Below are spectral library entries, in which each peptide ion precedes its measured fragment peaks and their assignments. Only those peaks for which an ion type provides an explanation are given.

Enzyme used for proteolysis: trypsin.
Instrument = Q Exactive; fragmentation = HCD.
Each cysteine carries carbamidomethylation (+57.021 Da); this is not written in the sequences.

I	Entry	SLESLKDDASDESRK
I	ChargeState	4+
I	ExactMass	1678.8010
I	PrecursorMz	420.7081
m/z	相対強度 (%)	帰属
183.113	19	b2-H2O
201.123	47	b2
203.066	22	int. SD
231.061	20	int. DD
251.143	34	y4-H2O²⁺
359.155	25	int. KDD
361.178	27	y6²⁺
390.246	90	y3
430.194	16	int. KDDA
501.277	27	y4-H2O
511.724	18	y9²⁺
519.290	100	y4
575.771	36	y10²⁺
616.307	15	y5-H2O
634.317	85	y5
703.335	15	y6-H2O
721.348	82	y6
792.386	27	y7
907.409	29	y8
1022.438	48	y9
//
Confidence: 0.99

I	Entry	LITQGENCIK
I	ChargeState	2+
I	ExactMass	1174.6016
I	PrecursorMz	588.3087
m/z	相対強度 (%)	帰属
199.180	100	a2
227.175	25	b2
230.113	13	int. TQ
260.198	9	y2
275.081	9	int. NC
301.115	6	int. GEN
415.698	8	y7-H2O²⁺
420.226	17	y3
429.173	7	int. QGEN
438.269	10	b4-H2O
461.145	12	int. GENC
517.245	7	y4-NH3
534.269	21	y4
663.311	6	y5
703.314	7	y6-NH3
720.335	73	y6
830.378	7	y7-H2O
831.362	22	y7-NH3
848.398	10	y7
932.420	7	y8-NH3
949.439	53	y8
//
Confidence: 0.99

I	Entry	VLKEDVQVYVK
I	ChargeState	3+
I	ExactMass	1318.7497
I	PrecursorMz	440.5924
m/z	相対強度 (%)	帰属
185.165	73	a2
246.181	97	y2
343.162	21	int. DVQ
373.172	55	int. KED
391.198	28	int. QVY
409.246	100	y3
486.257	35	int. LKED
508.313	67	y4
557.330	28	a5
585.324	70	b5
619.348	58	y5-NH3
636.377	26	y5
684.393	20	b6
962.490	19	y8-NH3
979.507	43	y8
//
Confidence: 0.99